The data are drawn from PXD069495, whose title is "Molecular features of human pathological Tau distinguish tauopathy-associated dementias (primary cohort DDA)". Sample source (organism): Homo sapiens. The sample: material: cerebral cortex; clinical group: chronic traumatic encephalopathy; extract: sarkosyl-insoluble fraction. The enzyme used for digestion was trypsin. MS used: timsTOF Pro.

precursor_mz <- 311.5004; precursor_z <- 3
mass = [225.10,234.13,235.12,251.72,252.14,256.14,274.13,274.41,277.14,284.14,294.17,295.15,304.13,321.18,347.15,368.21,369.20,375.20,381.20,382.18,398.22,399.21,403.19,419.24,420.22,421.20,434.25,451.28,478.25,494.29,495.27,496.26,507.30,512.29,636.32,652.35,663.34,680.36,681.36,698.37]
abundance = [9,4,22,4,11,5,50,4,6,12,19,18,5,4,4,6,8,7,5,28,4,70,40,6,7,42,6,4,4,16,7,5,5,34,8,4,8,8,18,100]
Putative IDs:
  HPWISHR (0.99)
Modifications: none
Chemical formula: C43H61N15O9
Backbone bonds with an ion: 4 of 6
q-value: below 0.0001
Order taken from the database: S5-R7
Fragment matches: 225.10 [internal SH], 235.12 [b2], 256.14 [internal PW-CO], 284.14 [internal PW], 295.15 [y2-NH3], 381.20 [y3-H2O], 382.18 [y3-NH3], 398.22 [y6 2+], 399.21 [y3], 403.19 [b3-H2O], 421.20 [b3], 494.29 [y4-H2O], 495.27 [y4-NH3], 512.29 [y4], 680.36 [y5-H2O], 698.37 [y5]